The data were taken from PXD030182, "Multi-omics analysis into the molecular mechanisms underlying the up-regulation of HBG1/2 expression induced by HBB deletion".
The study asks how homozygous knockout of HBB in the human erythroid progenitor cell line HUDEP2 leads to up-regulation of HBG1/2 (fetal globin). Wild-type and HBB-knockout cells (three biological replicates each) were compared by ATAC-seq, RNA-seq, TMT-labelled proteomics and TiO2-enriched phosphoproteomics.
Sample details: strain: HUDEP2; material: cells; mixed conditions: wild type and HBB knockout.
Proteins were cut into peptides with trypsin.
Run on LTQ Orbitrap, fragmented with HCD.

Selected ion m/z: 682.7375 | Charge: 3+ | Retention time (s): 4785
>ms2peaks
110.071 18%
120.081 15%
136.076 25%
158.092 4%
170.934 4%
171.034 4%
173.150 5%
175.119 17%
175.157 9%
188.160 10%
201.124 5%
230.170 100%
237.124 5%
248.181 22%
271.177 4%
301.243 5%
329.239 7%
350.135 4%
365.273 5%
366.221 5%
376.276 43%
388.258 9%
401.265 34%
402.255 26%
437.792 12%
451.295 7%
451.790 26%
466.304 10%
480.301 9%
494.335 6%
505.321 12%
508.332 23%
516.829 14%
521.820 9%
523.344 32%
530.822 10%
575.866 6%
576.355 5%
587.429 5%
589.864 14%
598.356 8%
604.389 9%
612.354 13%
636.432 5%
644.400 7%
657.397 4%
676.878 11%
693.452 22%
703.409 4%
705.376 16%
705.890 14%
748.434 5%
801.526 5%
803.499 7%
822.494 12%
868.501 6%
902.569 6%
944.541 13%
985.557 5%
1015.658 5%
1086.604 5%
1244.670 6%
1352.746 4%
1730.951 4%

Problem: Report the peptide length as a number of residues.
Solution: The peptide is 11 residues long.

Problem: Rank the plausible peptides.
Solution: (tmt)-K(tmt)SEVLYYTVEK(tmt), probability 90%

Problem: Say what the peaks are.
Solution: Y immonium at 136.076, tag ion at 230.170, y1 at 376.276, b3^2+ at 402.255, b4^2+ at 451.790, y2 at 505.321, b5^2+ at 508.332, b1 at 587.429, b6^2+ at 589.864, y3 at 604.389, b3 at 803.499, y5 at 868.501, b4 at 902.569, b5 at 1015.658